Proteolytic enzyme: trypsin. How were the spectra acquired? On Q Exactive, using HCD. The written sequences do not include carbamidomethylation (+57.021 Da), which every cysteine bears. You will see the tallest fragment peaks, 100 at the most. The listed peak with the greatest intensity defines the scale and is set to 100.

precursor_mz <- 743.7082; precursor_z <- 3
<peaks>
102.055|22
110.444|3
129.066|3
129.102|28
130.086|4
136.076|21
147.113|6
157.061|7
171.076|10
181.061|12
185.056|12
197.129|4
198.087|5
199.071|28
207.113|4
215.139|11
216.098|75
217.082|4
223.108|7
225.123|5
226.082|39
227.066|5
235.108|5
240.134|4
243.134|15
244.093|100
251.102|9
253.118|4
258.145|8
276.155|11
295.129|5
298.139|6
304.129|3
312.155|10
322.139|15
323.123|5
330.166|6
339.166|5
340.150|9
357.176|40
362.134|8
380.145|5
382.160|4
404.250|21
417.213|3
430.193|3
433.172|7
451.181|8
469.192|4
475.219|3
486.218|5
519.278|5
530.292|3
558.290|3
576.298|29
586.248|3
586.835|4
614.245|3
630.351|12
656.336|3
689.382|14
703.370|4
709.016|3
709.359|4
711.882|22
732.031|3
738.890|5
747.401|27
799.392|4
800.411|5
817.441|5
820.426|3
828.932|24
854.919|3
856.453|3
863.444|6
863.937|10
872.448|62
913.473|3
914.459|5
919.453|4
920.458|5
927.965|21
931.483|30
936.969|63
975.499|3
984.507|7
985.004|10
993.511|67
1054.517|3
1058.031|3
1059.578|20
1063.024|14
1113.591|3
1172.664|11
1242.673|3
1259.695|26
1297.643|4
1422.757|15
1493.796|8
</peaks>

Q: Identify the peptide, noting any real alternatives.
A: {"NELESYAYSLKNQIGDKEK": 0.99}

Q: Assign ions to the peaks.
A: 147.11 = y1, 276.16 = y2, 404.25 = y3, 519.28 = y4, 576.30 = y5, 689.38 = y6, 817.44 = y7, 931.48 = y8, 1059.58 = y9, 530.29 = y9++, 1172.66 = y10, 586.84 = y10++, 1259.70 = y11, 630.35 = y11++, 1422.76 = y12, 711.88 = y12++, 1493.80 = y13, 747.40 = y13++, 828.93 = y14++, 872.45 = y15++, 936.97 = y16++, 993.51 = y17++, 1058.03 = y18++, 244.09 = b2, 357.18 = b3, 486.22 = b4, 129.10 = y1-H2O, 130.09 = y1-NH3, 258.15 = y2-H2O, 558.29 = y5-H2O, 800.41 = y7-NH3, 913.47 = y8-H2O, 914.46 = y8-NH3, 1242.67 = y11-NH3, 703.37 = y12-NH3++, 738.89 = y13-NH3++, 820.43 = y14-NH3++, 863.44 = y15-H2O++, 863.94 = y15-NH3++, 927.97 = y16-H2O++, 984.51 = y17-H2O++, 985.00 = y17-NH3++, 226.08 = b2-H2O, 227.07 = b2-NH3, 339.17 = b3-H2O, 340.15 = b3-NH3, 469.19 = b4-NH3, 216.10 = a2, 199.07 = int(ES-H2O), 207.11 = int(YA-CO), 215.14 = int(EL-CO), 217.08 = int(ES), 223.11 = int(SY-CO), 225.12 = int(EL-H2O), 235.11 = int(YA), 243.13 = int(EL), 251.10 = int(SY), 304.13 = int(SYA-H2O), 312.16 = int(LES-H2O), 322.14 = int(SYA), 330.17 = int(LES), 362.13 = int(ESY-H2O), 380.15 = int(ESY), 430.19 = int(GDKE), 451.18 = int(ESYA), 102.06 = E immonium, 136.08 = Y immonium

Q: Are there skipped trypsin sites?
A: 2 skipped, after K11 and K17.